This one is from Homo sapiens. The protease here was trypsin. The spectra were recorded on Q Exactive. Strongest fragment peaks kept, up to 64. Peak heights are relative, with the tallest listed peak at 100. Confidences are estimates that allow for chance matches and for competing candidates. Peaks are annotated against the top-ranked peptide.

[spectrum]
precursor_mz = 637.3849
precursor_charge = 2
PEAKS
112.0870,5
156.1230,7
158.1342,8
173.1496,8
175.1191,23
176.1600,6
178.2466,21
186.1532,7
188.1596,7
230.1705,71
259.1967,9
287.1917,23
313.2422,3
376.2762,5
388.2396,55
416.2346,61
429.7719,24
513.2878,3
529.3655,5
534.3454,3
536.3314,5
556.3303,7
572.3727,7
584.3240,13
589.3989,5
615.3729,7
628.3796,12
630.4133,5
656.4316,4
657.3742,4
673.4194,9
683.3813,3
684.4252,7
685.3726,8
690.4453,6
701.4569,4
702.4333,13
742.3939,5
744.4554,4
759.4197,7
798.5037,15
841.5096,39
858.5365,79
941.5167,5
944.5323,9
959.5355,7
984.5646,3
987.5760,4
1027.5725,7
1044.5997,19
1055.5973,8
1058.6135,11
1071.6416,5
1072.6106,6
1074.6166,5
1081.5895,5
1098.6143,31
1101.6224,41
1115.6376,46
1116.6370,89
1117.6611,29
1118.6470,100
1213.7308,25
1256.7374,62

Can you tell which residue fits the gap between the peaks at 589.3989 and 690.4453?
The residue matching the gap of 101.0464 is threonine (T), residue mass 101.0477.

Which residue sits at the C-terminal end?
Arginine, i.e. R.

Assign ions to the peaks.
y1 +R (175.12), y3 +GK[TMT6plex] (589.40), y4 +T (690.45), y6 +PA (858.54), y6^2 (429.77), y7 +E (987.58), b1 +[TMT6plex]-G (287.19), b2 +E (416.23), b3 +P (513.29), b4 +A (584.32), b5 +T (685.37), b6 +G (742.39), y3-NH3 (572.37), y4-NH3 (673.42), y5-NH3 (744.46), y6-NH3 (841.51), a1 (259.20), a2 (388.24), a4 (556.33), a5 (657.37), parent-H2O^2 (628.38), PATGK[TMT6plex] internal (684.43), imm(R-NH3) (112.09), intact tag (230.17)

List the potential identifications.
[TMT6plex]-GEPATGK[TMT6plex]R
Confidence in the match: confident

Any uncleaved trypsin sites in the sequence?
Yes: after K7 (1 in all).